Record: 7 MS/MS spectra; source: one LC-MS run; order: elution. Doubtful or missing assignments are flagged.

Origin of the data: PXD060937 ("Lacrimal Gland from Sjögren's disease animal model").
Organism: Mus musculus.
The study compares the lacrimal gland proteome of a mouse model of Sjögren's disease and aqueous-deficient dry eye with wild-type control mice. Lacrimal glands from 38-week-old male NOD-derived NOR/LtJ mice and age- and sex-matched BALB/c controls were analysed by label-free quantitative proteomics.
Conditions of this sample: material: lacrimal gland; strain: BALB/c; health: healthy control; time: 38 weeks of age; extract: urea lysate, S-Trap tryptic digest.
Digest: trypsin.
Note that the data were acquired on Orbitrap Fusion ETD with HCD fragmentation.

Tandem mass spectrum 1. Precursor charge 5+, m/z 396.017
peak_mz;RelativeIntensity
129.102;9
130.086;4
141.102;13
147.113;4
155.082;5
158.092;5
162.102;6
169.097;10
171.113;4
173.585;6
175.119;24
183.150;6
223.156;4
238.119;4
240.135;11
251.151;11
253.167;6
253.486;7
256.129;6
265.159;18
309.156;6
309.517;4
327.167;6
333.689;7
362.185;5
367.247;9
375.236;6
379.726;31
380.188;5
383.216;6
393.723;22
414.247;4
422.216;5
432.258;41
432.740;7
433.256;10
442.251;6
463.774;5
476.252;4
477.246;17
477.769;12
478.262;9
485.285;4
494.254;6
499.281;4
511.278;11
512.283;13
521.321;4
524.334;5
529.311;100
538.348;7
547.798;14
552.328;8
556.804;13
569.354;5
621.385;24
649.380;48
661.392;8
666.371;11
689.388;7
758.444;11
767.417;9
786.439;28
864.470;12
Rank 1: PIRPGQHPAASPTHPGTVR 99%
Bonds covered: 14 of 18 | Species: Mus musculus
Matched peaks: 141.10 int PA-CO; 155.08 int PG; 158.09 y1-NH3; 169.10 int PA; 175.12 y1; 183.15 a2; 238.12 int ASP-H2O; 240.14 int PAA; 256.13 int ASP; 265.16 y5^2+; 327.17 int PAAS; 333.69 y6^2+; 367.25 b3; 375.24 y3; 393.72 b7^2+; 414.25 y4-H2O; 432.26 y4; 432.74 y8^2+; 442.25 b8^2+; 476.25 y9^2+; 477.77 b9^2+; 512.28 y5-NH3; 521.32 b5; 529.31 y5; 547.80 b11-H2O^2+; 556.80 b11^2+; 621.39 a6; 649.38 b6; 666.37 y6; 758.44 a7; 767.42 y7; 786.44 b7; 864.47 y8

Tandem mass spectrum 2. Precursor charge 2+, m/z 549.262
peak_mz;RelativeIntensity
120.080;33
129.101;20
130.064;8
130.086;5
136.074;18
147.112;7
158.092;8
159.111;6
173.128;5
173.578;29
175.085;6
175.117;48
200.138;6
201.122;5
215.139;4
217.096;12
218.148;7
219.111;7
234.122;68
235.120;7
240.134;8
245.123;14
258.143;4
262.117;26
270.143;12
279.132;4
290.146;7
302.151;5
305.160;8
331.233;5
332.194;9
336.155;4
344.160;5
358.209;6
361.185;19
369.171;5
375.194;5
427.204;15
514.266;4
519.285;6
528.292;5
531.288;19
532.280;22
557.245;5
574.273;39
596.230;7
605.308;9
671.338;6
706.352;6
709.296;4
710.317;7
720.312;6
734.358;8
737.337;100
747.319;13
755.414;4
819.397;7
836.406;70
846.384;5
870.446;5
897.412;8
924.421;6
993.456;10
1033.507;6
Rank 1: NFVYFHDR 99%
Bonds covered: 6 of 7 | Species: Mus musculus
Matched peaks: 120.08 imm. F; 136.07 imm. Y; 158.09 y1-NH3; 175.12 y1; 234.12 a2; 262.12 b2; 290.15 y2; 344.16 b3-NH3; 361.19 b3; 369.17 y5^2+; 427.20 y3; 557.25 y4-NH3; 574.27 y4; 720.31 y5-NH3; 737.34 y5; 836.41 y6

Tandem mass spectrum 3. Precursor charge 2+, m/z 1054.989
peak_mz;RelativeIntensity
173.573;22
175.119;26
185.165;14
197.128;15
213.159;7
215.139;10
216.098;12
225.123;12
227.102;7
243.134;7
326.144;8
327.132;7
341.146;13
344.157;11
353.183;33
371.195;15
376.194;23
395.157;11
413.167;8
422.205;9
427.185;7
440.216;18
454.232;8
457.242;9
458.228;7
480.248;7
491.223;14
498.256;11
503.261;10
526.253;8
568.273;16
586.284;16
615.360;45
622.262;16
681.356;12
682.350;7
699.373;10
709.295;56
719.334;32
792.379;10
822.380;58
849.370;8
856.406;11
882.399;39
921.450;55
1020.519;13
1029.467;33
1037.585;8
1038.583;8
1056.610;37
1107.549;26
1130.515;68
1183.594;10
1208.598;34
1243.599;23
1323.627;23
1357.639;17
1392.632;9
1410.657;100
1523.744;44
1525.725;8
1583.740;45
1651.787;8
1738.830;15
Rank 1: LVDES[Dehydrated]PENLTFYSENVDR 35%; else LVD[Dehydrated]ESPENLTFYSENVDR 35%; else LVDE[Dehydrated]SPENLTFYSENVDR 20%
The peaks do not settle the modification site.
Species: Mus musculus
Matched peaks for the leading candidate: 175.12 y1; 185.17 a2; 213.16 b2; 341.15 int PEN; 413.17 int VDES[Dehydrated]; 454.23 int PENL; 458.23 int ENLT; 498.26 a5; 503.26 y4; 526.25 b5; 719.33 y6; 792.38 y13^2+; 849.37 b8-NH3; 882.40 y7; 1029.47 y8; 1130.52 y9; 1243.60 y10; 1357.64 y11; 1583.74 y13

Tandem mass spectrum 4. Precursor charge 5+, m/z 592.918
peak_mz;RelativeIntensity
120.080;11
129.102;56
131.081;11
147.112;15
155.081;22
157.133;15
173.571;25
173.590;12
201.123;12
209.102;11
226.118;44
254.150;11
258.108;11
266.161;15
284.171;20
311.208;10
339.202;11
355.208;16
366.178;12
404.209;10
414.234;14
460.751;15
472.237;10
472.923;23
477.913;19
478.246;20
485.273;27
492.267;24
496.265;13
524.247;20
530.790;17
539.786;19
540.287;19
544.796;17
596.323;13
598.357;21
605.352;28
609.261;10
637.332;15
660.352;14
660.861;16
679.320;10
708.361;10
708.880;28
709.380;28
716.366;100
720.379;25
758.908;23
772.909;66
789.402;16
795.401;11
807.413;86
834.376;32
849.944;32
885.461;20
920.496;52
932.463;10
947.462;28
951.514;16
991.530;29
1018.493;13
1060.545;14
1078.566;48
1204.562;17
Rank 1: KIAD[Dehydrated]ALASAAGHLDDLPGALSALSDLHAHK 30%; else KIADALAS[Dehydrated]AAGHLDDLPGALSALSDLHAHK 20%; else KIADALASAAGHLD[Dehydrated]DLPGALSALSDLHAHK 15%; else KIADALASAAGHLDD[Dehydrated]LPGALSALSDLHAHK 15%
The peaks do not settle the modification site.
Matched peaks for the leading candidate: 129.10 y1-H2O; 147.11 y1; 155.08 int PG; 201.12 int LS; 209.10 int HA; 226.12 int PGA; 266.16 y2-H2O; 284.17 y2; 339.20 int LPGA; 355.21 y3; 366.18 int HLD; 404.21 y7^2+; 460.75 y8^2+; 472.92 y14^3+; 477.91 b15^3+; 478.25 b15^3+ isotope; 492.27 y4; 496.27 y9^2+; 539.79 y10^2+; 540.29 y10^2+ isotope; 544.80 b12^2+; 596.32 y11^2+; 605.35 y5; 660.35 y13^2+; 708.88 y14^2+; 709.38 y14^2+ isotope; 716.37 b15^2+; 720.38 y6; 772.91 b16^2+; 789.40 y7-H2O; 807.41 y7; 849.94 b18^2+; 885.46 b19^2+; 920.50 y8; 951.51 b11; 991.53 y9; 1060.55 y10-H2O; 1078.57 y10

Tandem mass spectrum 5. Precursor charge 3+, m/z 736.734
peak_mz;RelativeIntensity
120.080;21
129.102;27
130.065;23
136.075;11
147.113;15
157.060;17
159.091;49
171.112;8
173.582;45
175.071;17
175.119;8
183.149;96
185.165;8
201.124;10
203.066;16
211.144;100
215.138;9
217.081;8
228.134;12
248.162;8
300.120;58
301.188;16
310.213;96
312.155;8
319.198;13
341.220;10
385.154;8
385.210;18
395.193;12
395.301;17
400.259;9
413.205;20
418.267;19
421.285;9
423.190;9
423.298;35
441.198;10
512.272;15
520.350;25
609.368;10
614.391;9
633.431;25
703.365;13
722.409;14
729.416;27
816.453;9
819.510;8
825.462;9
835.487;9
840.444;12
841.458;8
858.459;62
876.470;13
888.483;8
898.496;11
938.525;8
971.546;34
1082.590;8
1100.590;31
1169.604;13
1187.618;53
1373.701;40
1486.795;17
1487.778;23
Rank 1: SDPIPLVIWSEIEDT[Dehydrated]IVATK 80%; else SDPIPLVIWSEIED[Dehydrated]TIVATK 10%
The peaks do not settle the modification site.
Species: Mus musculus
Matched peaks for the leading candidate: 129.10 y1-H2O; 147.11 y1; 159.09 imm. W; 171.11 int VA; 175.07 a2; 183.15 int PI-CO; 201.12 y4-NH3^2+; 203.07 b2; 211.14 int PI; 217.08 int SE; 248.16 y2; 300.12 b3; 301.19 y3-H2O; 310.21 int PLV; 312.16 int DT[Dehydrated]I; 319.20 y3; 385.21 a4; 395.19 b4-H2O; 400.26 y4-H2O; 413.21 b4; 418.27 y4; 421.29 int PIPL; 423.30 int IPLV; 441.20 int IEDT[Dehydrated]; 520.35 int PIPLV; 614.39 y6; 633.43 int PIPLVI; 722.41 b7; 729.42 y7; 835.49 b8; 840.44 y8-H2O; 841.46 y15-NH3^2+; 858.46 y8; 898.50 y16^2+; 971.55 y9; 1100.59 y10; 1169.60 y11-H2O; 1187.62 y11; 1373.70 y12; 1486.80 y13

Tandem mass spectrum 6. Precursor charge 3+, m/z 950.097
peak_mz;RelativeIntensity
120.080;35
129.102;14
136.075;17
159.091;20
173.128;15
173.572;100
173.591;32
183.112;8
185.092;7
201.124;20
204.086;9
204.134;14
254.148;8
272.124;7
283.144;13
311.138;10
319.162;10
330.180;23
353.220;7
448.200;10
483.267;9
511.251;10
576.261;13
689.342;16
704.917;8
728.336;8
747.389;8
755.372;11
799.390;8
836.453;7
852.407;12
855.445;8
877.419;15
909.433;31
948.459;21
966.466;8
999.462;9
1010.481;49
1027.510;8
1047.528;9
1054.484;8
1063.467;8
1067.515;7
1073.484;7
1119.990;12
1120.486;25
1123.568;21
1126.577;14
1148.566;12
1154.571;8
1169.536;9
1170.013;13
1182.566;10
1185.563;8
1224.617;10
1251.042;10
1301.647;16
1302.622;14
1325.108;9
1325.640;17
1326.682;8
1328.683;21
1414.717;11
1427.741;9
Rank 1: VTFYVNENGQC[Methylthio]SLTTITGYLQEDGK with a sodium ion in place of a proton (+21.982 Da) (unlocalised) 90%
Species: Mus musculus
Matched peaks: 120.08 imm. F; 129.10 y1-H2O; 136.08 imm. Y; 173.13 a2; 183.11 b2-H2O; 201.12 b2; 204.13 y2; 319.16 y3; 330.18 b3-H2O; 448.20 y4; 511.25 b4; 576.26 y5; 689.34 y6; 852.41 y7; 909.43 y8; 1010.48 y9; 1119.99 y20^2+; 1120.49 y20^2+ isotope; 1123.57 y10; 1169.54 y21^2+; 1224.62 y11; 1251.04 y22^2+; 1325.64 y12

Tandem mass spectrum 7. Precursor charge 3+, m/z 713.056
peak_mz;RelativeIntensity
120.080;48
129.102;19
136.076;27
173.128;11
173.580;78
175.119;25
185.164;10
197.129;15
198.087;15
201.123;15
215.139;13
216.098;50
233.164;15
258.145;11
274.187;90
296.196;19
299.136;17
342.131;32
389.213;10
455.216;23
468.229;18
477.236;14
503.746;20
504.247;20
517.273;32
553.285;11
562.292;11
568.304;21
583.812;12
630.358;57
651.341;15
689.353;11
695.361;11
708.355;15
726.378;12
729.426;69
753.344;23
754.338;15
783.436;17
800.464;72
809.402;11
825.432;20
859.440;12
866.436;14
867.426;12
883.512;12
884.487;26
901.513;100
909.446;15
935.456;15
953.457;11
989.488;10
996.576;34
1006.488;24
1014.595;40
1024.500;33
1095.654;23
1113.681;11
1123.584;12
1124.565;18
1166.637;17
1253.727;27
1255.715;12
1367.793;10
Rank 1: NTT[Dehydrated]PDELLSAVLTAVLQDVR 35%; else NTTPD[Dehydrated]ELLSAVLTAVLQDVR 20%; else NTTPDELLS[Dehydrated]AVLTAVLQDVR 15%; else NTTPDE[Dehydrated]LLSAVLTAVLQDVR 10%
The peaks do not settle the modification site.
Species: Mus musculus
Matched peaks for the leading candidate: 173.13 int LS-CO; 175.12 y1; 197.13 int LT-H2O; 198.09 b2-H2O; 201.12 int LS; 215.14 int LT; 216.10 b2; 258.15 int SAV; 274.19 y2; 299.14 b3; 342.13 int PDE; 389.21 y3; 455.22 int PDEL; 517.27 y4; 630.36 y5; 729.43 y6; 753.34 b7; 783.44 y7-NH3; 800.46 y7; 866.44 b8; 883.51 y8-H2O; 884.49 y8-NH3; 901.51 y8; 935.46 b9-H2O; 953.46 b9; 996.58 y9-H2O; 1006.49 b10-H2O; 1014.60 y9; 1024.50 b10; 1095.65 y10-H2O; 1253.73 y12-H2O; 1367.79 y13-NH3